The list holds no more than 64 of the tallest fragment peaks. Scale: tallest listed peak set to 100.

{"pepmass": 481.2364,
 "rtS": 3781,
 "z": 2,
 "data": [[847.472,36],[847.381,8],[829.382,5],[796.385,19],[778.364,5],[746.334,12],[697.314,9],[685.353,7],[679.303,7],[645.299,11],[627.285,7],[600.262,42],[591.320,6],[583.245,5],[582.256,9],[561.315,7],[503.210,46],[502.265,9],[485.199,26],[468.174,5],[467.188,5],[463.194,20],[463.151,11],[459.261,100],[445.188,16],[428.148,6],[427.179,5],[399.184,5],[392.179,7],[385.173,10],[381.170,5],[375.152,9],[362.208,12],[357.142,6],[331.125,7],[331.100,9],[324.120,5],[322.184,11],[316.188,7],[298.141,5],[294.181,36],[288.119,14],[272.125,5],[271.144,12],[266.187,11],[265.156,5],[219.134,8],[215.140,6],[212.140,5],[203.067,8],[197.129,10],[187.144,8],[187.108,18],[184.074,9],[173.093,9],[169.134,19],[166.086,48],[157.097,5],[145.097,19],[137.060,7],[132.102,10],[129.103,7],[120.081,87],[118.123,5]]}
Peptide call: TADSQPPVF (0.99)
Elemental formula: C43H64N10O15
Theoretical neutral mass: 960.4553 Da
Precursor mass error: +3.1 ppm
Protein: Transcription intermediary factor 1-beta (TRIM28, Q13263)
Observed mass: 960.458 Da
Order not fixed by the main ion series: T1-A2
Annotation: y1+ at 166.09; y2+ at 265.16; y3+ at 362.21; y4+ at 459.26; b2+ at 173.09; b3+ at 288.12; b4+ at 375.15; b5+ at 503.21; b6+ at 600.26; b7+ at 697.31; b8+ at 796.39; b4-H2O+ at 357.14; b5-H2O+ at 485.20; b6-H2O+ at 582.26; b7-H2O+ at 679.30; a2+ at 145.10; internal PV-CO at 169.13; internal PV at 197.13; internal DS at 203.07; internal PPV at 294.18; internal DSQ at 331.13; immonium F at 120.08

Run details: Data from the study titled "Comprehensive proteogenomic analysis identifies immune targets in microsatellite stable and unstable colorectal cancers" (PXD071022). Taxonomy: Homo sapiens. The sample: material: primary tumor tissue (rectum); clinical group: rectum adenocarcinoma; extract: HLA class I peptides (W6/32 immunoprecipitation). Take into account that no protease digestion was applied to these peptides. Tandem mass spectra were obtained on Orbitrap Ascend.